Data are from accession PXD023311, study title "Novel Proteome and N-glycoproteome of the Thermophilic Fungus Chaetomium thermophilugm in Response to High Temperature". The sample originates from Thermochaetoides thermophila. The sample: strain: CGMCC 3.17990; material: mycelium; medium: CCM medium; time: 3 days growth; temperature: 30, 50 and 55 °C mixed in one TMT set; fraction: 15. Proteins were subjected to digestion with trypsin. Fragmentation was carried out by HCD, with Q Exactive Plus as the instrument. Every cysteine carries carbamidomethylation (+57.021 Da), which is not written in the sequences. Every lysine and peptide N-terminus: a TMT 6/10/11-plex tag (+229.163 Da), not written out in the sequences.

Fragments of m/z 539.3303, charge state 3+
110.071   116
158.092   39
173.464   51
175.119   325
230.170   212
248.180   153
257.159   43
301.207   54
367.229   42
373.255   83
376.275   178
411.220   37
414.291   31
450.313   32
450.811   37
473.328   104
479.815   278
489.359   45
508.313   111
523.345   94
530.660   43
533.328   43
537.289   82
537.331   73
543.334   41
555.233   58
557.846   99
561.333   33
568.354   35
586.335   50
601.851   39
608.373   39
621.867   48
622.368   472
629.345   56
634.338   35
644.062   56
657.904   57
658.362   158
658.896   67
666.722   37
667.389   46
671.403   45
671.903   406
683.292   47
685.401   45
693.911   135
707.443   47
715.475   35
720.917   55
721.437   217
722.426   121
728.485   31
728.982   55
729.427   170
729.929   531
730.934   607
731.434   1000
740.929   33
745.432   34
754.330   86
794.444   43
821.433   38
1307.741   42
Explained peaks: 158.09 y1-NH3 | 175.12 y1 | 230.17 tag ion | 257.16 y2-NH3 | 301.21 b1 | 373.26 y3 | 414.29 b2 | 479.82 y6²⁺ | 508.31 b5²⁺ | 533.33 precursor-H2O³⁺ | 537.33 y7²⁺ | 543.33 b3 | 557.85 b6²⁺ | 601.85 y8²⁺ | 622.37 b7²⁺ | 658.36 b4 | 671.90 b8²⁺ | 721.44 b9²⁺
Sequence: AIEDKVEVVR
Conf.: 0.99
PTMs: only the fixed ones
Chemical formula: C66[13C]8H128N16[15N]2O21
Theoretical neutral mass: 1614.9711 Da
Backbone bonds with an ion: 9 of 9
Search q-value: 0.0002
Protein: K Homology domain-containing protein (CTHT_0000680, G0RYV2)
Protein positions: 452-461
Observed mass: 1614.969 Da
Residues whose order the peaks leave open: none